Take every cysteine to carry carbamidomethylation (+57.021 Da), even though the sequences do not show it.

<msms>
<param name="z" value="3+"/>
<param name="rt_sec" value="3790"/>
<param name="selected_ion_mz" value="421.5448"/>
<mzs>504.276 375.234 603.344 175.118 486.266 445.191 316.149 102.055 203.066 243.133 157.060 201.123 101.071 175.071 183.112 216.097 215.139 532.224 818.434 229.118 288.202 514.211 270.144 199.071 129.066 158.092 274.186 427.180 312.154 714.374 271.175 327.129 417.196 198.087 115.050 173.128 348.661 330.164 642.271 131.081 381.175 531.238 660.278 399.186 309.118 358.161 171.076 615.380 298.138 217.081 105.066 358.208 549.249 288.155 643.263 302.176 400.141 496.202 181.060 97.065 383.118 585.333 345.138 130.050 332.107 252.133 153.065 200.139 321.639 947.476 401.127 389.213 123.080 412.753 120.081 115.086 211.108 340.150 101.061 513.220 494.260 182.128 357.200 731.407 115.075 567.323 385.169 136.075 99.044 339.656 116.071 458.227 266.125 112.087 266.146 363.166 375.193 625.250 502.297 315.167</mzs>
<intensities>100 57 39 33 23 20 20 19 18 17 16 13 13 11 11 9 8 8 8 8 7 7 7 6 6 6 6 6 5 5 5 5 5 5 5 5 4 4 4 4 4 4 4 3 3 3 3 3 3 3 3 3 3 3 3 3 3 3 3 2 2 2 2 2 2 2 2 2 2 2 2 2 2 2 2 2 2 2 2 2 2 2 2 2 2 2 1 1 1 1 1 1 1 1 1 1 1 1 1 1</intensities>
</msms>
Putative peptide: SDLESQVESLR, probability 99%
Error: -1.9 ppm | Measured neutral mass: 1261.613 Da | Residues whose order the peaks leave open: S1-D2
Peak labels: 504.276 is y4; 375.234 is y3; 603.344 is y5; 175.118 is y1; 486.266 is y4-H2O; 445.191 is b4; 316.149 is b3; 102.055 is imm E; 203.066 is b2; 243.133 is int(LE); 201.123 is int(SL); 101.071 is imm Q; 175.071 is a2; 183.112 is int(SL-H2O); 216.097 is int(SQ); 215.139 is int(LE-CO); 532.224 is b5; 818.434 is y7; 229.118 is int(DL); 288.202 is y2; 514.211 is b5-H2O; 199.071 is int(ES-H2O); 158.092 is y1-NH3; 427.180 is b4-H2O; 312.154 is int(LES-H2O); 714.374 is y6-NH3; 271.175 is y2-NH3; 327.129 is int(ESQ-H2O); 417.196 is a4; 198.087 is int(SQ-H2O); 173.128 is int(SL-CO); 330.164 is int(LES); 642.271 is b6-H2O; 660.278 is b6; 358.161 is int(DLE); 298.138 is b3-H2O; 217.081 is int(ES); 358.208 is y3-NH3; 288.155 is a3; 302.176 is y5++; 585.333 is y5-H2O; 345.138 is int(ESQ); 947.476 is y8; 340.150 is int(DLE-H2O); 357.200 is y6-H2O++; 731.407 is y6; 458.227 is int(LESQ); 112.087 is imm R-NH3; 315.167 is int(SQV)

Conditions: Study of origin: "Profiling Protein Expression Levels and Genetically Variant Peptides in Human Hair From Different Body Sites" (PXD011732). The biological material was derived from Homo sapiens. For digestion, trypsin was used. Acquisition details: instrument Q Exactive, fragmentation HCD.